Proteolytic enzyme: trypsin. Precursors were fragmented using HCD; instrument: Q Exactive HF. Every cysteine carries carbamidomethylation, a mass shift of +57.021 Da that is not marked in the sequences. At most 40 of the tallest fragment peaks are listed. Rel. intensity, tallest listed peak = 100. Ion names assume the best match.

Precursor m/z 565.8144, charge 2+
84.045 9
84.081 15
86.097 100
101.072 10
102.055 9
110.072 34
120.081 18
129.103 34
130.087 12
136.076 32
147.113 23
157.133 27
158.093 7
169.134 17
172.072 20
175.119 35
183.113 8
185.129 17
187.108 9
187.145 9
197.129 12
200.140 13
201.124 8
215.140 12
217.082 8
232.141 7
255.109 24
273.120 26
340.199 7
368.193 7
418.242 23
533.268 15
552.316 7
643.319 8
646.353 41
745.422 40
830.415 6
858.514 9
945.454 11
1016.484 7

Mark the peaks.
175.119 -> y1+, 418.242 -> y4+, 533.268 -> y5+, 646.353 -> y6+, 745.422 -> y7+, 858.514 -> y8+, 172.072 -> b2+, 273.120 -> b3+, 158.093 -> y1-NH3+, 255.109 -> b3-H2O+, 368.193 -> b4-H2O+, 187.145 -> internal TL-CO, 197.129 -> internal TL-H2O, 215.140 -> internal TL, 86.097 -> imm L/I

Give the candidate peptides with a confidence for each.
GNTLVIDATAR
Assignment confidence: 99%

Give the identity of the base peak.
Ion: imm L/I. m/z: 86.097. Corresponds to the immonium ion of leucine or isoleucine.